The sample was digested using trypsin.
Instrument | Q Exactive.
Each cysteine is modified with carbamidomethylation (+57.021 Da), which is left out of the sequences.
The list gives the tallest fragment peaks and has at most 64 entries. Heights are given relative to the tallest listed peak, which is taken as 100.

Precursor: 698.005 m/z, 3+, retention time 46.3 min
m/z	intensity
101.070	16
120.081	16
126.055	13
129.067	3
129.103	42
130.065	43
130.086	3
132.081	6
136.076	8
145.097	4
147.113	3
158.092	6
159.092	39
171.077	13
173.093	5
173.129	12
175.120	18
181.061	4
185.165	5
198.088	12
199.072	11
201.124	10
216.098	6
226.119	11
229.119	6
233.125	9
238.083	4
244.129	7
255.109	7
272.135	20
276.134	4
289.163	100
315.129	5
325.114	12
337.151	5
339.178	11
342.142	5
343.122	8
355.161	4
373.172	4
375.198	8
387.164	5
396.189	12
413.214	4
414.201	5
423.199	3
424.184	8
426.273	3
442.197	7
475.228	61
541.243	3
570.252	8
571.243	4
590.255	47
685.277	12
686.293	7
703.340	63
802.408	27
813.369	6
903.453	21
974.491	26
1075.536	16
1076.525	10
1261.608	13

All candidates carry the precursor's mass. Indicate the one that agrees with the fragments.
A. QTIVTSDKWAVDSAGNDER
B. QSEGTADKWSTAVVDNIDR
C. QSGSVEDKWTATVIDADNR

Final answer: C, QSGSVEDKWTATVIDADNR. Matched b and y ion counts: 2 for A, 2 for B and 10 for C.

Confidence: very strong
Annotated peaks:
a1 101.070
internal TA-CO 145.097
y1-NH3 158.092
imm W 159.092
internal TA 173.093
internal TV-CO 173.129
y1 175.120
b2-H2O 198.088
b2-NH3 199.072
internal TV 201.124
b2 216.098
internal VE 229.119
internal DK 244.129
b3-H2O 255.109
y2-NH3 272.135
y2 289.163
b4-H2O 342.142
b4-NH3 343.122
internal EDK-H2O 355.161
internal EDK 373.172
y3-NH3 387.164
b5-NH3 442.197
y4 475.228
b6-H2O 570.252
b6-NH3 571.243
y5 590.255
b7-H2O 685.277
y6 703.340
y7 802.408
b8-H2O 813.369
y8 903.453
y9 974.491
y10 1075.536